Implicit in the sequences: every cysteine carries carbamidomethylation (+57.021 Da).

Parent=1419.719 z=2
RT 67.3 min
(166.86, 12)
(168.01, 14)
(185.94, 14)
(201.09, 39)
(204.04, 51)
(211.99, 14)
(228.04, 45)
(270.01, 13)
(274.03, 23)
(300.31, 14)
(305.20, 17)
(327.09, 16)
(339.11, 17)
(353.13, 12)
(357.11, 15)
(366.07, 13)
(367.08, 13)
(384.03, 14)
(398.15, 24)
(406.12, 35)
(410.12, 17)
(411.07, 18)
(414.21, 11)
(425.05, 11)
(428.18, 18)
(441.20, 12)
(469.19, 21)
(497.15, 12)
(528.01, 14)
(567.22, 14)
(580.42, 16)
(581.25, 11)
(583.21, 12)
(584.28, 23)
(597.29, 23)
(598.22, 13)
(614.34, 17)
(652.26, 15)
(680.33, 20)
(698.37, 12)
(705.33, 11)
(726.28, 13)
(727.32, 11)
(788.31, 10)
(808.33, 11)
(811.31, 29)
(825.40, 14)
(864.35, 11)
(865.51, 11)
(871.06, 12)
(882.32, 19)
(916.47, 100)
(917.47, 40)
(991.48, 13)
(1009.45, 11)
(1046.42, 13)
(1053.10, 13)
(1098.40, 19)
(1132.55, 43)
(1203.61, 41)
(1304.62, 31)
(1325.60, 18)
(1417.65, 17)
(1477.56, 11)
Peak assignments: 916.47 is y8, 204.04 is y2, 1132.55 is y10, 1203.61 is y11, 917.47 is y8 M+1, 201.09 is b2, 406.12 is y4, 1304.62 is y12, 584.28 is b6, 680.33 is b7-NH3, 428.18 is b4, 411.07 is b4-NH3, 305.20 is y3, 410.12 is b4-H2O, 1417.65 is y13, 567.22 is b6-NH3, 825.40 is b8, 705.33 is y6, 808.33 is b8-NH3
Proposed peptide: AEVQVGLQPGQGEQLTASEPNWLTTGK [0.95]
Molecular formula: C123H196N34O43 | Calculated monoisotopic mass: 2837.4196 Da | Cleavages seen: 13 of 26 | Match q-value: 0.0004 | Precursor neutral mass: 2837.423 Da

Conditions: Digestion was done with trypsin. Method used for fragmentation: HCD. Expect fragment mass errors of up to 0.5 m/z.